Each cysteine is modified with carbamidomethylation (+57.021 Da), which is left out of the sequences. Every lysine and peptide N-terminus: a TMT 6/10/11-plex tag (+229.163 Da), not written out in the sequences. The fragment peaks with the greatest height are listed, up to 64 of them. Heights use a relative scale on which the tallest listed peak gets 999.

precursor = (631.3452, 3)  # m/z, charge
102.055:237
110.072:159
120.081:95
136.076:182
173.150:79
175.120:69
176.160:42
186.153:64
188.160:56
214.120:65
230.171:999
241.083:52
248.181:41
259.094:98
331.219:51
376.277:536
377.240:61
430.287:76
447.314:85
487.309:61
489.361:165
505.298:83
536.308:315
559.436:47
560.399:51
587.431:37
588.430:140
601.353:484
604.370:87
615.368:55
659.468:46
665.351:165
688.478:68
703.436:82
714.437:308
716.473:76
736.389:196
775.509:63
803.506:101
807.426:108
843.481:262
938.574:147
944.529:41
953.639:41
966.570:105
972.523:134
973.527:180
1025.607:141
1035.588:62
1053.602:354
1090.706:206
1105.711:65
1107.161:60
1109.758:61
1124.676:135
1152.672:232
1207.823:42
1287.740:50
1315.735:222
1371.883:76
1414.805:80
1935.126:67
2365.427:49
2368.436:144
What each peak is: [(376.277, "y1"), (536.308, "y2"), (665.351, "y3"), (736.389, "y4"), (807.426, "y5"), (331.219, "b1"), (430.287, "b2"), (487.309, "b3"), (601.353, "b4"), (714.437, "b5"), (843.481, "b6"), (972.523, "b7"), (944.529, "a7"), (102.055, "imm. E"), (230.171, "cleaved tag")]
Peptide: TVGNIEELAAECK (secure, 99%)
Formula: C75[13C]8H140N18[15N]2O27S; Precursor error: +0.6 ppm; Explained intensity: 45%; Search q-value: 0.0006; Taxon: Homo sapiens; Observed mass: 1891.014 Da; Order not fixed by the main ion series: none

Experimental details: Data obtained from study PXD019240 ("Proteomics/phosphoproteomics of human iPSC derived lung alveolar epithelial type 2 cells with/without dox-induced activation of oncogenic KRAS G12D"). The material is from Homo sapiens. Sample conditions: strain: iPSC line with NKX2-1 GFP and SFTPC tdTomato reporters; material: iPSC-derived alveolar epithelial type 2 cells; genotype: doxycycline-inducible KRAS G12D in AAVS1; extract: whole proteome; tmt mix: doxycycline vs vehicle. Enzyme used for proteolysis: trypsin. The instrument in this experiment was Q Exactive HF-X. Charge deconvolution was applied to those fragments whose charge was readable.